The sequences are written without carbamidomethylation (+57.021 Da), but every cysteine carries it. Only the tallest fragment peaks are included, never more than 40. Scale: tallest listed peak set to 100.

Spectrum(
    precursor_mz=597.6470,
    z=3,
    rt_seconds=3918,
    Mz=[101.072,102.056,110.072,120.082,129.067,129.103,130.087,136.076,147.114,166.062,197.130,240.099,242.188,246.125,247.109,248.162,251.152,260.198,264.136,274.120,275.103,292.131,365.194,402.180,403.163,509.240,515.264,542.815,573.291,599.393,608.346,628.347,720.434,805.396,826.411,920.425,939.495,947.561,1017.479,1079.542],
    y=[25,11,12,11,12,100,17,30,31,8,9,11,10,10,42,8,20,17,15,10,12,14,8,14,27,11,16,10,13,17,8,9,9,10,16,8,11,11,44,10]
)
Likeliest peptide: QYQIIKPDATDEEIK [99%]
Modified residues: none; Formula: C79H127N19O28; Calculated mass: 1789.9098 Da; Mass error: +5.2 ppm; Backbone bonds with an ion: 7 of 14; Species: Candida albicans
Marked peaks: y1-H2O at 129.103, y9 at 1017.479, y1 at 147.114, Imm-Y at 136.076, b3-NH3 at 403.163, a1 at 101.072, y1-NH3 at 130.087, y2 at 260.198, b4-H2O at 515.264, a2 at 264.136, b3-H2O at 402.180, b2 at 292.131, y10(2+) at 573.291, b2-NH3 at 275.103, Imm-E at 102.056, y9(2+) at 509.240, y2-H2O at 242.188, b2-H2O at 274.120, y7 at 805.396, b5-H2O at 628.347, y8 at 920.425

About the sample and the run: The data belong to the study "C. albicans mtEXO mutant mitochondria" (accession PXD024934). This sample is of Candida albicans origin. Protease for the digest: trypsin. Instrument: LTQ Orbitrap Elite; fragmentation: HCD.